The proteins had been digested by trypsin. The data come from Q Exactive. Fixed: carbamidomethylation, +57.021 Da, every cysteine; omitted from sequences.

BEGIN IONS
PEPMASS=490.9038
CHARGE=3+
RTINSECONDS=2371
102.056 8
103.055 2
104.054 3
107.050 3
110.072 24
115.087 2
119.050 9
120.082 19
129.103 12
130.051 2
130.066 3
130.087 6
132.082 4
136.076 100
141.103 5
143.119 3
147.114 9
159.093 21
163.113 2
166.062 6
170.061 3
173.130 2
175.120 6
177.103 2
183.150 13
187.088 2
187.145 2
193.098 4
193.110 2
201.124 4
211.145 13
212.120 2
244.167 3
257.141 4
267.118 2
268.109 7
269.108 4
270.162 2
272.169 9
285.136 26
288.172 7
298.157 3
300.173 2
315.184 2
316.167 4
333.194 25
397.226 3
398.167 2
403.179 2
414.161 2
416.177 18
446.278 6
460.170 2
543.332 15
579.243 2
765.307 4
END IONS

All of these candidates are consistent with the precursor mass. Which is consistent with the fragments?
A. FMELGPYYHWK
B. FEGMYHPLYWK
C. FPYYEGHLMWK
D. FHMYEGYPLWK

The answer is D. For the b and y ions, the match counts are 2 for A, 3 for B, 2 for C and 9 for D.

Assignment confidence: 0.99
Ion assignments: 136.08 = immonium Y, 285.14 = b2+, 333.19 = y2+, 110.07 = immonium H, 159.09 = immonium W, 120.08 = immonium F, 416.18 = b3+, 543.33 = y4+, 183.15 = int(PL-CO), 211.15 = int(PL), 129.10 = y1-H2O+, 147.11 = y1+, 272.17 = y4++, 102.06 = immonium E, 446.28 = y3+, 130.09 = y1-NH3+, 316.17 = y2-NH3+, 269.11 = int(HM), 765.31 = b6+, 257.14 = a2+, 104.05 = immonium M, 397.23 = int(PLW), 300.17 = int(LW), 315.18 = y2-H2O+, 398.17 = b3-H2O+, 579.24 = b4+